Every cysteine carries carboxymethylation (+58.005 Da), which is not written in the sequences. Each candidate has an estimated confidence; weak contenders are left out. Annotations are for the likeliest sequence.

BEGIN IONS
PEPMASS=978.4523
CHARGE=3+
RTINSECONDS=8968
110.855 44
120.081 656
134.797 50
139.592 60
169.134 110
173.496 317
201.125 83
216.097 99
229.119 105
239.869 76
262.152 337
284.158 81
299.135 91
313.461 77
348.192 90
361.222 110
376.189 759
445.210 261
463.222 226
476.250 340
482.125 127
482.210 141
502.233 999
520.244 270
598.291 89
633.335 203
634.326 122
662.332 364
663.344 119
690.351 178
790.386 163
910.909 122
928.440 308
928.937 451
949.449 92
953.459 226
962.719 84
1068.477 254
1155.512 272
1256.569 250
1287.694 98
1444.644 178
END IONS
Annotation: 262.152 y2 +SR; 361.222 y3 +V; 476.250 y4 +D; 662.332 y5 +W; 790.386 y6 +Q; 953.459 y7 +Y; 1068.477 y8 +D; 1155.512 y9 +S; 1256.569 y10 +T; 1444.644 y12 +ST; 928.440 y16 2+; 229.119 b2 +[+27.9949]-SI; 376.189 b3 +F; 463.222 b4 +S; 520.244 b5 +G; 633.335 b6 +I; 690.351 b7 +G; 949.449 b10 +STA; 445.210 b4-H2O; 502.233 b5-H2O; 201.125 a2; 348.192 a3; 216.097 int SQ; 120.081 imm. F; 928.937 y16 2+ isotope
Top candidate: [+27.9949]-SIFSGIGSTAEPVSQSTTSDYQWDVSR, probability 90%
PTMs: formylation on the N-terminus | Molecular formula: C126H189N33O48 | Calculated monoisotopic mass: 2932.3363 Da | Share of listed intensity explained: 80% | Backbone bonds with an ion: 18 of 26 | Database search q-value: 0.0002 | From protein: Protein LYRIC (MTDH, Q86UE4) | Neutral mass: 2932.335 Da | Order not shown by the fragments: S1-I2, S8-A10, P12-Q15, S16-T17, S26-R27

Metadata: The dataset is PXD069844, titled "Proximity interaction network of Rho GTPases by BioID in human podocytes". Organism(s): Homo sapiens. Experimental condition: material: immortalized podocytes, streptavidin pulldown; treatment: BioID bait Cdc42; genotype: wild type. Enzyme used for proteolysis: trypsin. Instrument of acquisition: Orbitrap Fusion.